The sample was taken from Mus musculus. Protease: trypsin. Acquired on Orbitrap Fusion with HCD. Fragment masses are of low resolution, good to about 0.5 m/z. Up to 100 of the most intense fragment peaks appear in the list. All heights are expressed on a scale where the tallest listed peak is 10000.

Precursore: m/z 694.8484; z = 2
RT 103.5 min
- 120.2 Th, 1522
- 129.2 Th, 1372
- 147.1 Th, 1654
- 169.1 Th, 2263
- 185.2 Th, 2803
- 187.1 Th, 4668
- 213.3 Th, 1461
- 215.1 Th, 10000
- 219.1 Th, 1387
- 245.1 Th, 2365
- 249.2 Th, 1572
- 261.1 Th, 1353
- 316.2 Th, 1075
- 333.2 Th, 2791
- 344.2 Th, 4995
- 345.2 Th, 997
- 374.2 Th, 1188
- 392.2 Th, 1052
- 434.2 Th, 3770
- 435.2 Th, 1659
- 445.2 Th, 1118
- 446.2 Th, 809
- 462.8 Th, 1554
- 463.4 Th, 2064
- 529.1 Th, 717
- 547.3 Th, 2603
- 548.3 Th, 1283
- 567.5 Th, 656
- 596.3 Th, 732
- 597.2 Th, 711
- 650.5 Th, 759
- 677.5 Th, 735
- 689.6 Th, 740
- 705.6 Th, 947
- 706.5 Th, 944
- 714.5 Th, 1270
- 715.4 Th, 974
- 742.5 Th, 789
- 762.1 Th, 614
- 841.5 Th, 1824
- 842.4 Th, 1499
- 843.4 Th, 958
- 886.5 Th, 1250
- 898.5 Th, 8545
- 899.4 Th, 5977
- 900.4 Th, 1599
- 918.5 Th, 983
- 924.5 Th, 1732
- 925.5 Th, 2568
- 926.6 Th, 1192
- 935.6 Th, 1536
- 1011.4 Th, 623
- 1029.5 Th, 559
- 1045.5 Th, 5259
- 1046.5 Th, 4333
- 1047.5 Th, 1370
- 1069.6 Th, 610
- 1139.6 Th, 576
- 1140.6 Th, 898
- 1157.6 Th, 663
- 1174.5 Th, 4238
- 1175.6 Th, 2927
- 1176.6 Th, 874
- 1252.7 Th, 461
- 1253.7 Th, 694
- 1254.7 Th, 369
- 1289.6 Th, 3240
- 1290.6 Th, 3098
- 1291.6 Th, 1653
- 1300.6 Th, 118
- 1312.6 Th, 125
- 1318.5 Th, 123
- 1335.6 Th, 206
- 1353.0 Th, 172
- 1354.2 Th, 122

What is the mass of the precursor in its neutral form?
1387.682 Da, the result of (m/z minus 1.00728) times 2.

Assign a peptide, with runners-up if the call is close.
{"VDEFGFFLTWK": "almost certain, 99%"}

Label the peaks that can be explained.
| m/z | ion |
|---|---|
| 120.2 | immonium F |
| 129.2 | y1-H2O |
| 147.1 | y1 |
| 187.1 | a2 |
| 215.1 | b2 |
| 316.2 | a3 or y2-NH3 |
| 333.2 | y2 |
| 344.2 | b3 |
| 434.2 | y3 |
| 547.3 | y4 |
| 548.3 | b5 |
| 841.5 | y6 |
| 898.5 | y7 |
| 899.4 | y7 iso1 |
| 1045.5 | y8 |
| 1046.5 | y8 iso1 |
| 1157.6 | y9-NH3 |
| 1174.5 | y9 |
| 1175.6 | y9 iso1 |
| 1289.6 | y10 |
| 1290.6 | y10 iso1 |

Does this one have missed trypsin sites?
Zero missed sites.

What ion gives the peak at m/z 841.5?
Identity of m/z 841.5: y6 - the last 6 residues (FFLTWK), charge 1+.

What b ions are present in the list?
b2, b3 and b5.